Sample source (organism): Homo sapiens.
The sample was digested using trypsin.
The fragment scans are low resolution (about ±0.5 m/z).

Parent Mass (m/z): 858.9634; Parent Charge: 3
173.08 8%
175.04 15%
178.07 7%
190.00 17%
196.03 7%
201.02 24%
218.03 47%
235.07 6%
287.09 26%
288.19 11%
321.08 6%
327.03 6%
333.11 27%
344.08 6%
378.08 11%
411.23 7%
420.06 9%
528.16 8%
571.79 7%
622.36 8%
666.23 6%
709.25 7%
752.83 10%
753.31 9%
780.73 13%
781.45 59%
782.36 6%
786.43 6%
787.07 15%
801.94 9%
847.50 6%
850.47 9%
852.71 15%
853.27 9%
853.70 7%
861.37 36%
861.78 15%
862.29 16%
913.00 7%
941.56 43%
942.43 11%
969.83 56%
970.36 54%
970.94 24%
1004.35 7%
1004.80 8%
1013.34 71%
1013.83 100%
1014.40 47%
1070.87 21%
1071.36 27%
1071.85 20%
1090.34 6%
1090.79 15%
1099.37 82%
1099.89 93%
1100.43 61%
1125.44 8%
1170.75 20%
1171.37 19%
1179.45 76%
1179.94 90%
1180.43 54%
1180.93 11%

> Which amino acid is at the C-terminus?
Arginine [R].

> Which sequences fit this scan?
GC[Carbamidomethyl]C[Carbamidomethyl]GDSGC[Carbamidomethyl]C[Carbamidomethyl]GSSSTSC[Carbamidomethyl]C[Carbamidomethyl]C[Carbamidomethyl]FPRR
How sure: high
Other candidates: none

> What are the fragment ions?
175.04 = y1, 190.00 = a2, 218.03 = b2, 378.08 = b3, 411.23 = y3-NH3, 528.16 = y7++, 571.79 = y8++, 709.25 = y11++, 752.83 = y12++, 781.45 = y13++, 853.27 = precursor-H2O+++, 861.37 = y14++, 941.56 = y15++, 969.83 = y16++, 1004.35 = y17-H2O++, 1013.83 = y17++, 1070.87 = y18++, 1090.34 = y19-H2O++, 1099.89 = y19++, 1125.44 = y8-NH3, 1179.45 = y20++

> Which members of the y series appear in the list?
y1, y7, y8, y11, y12, y13, y14, y15, y16, y17, y18, y19 and y20.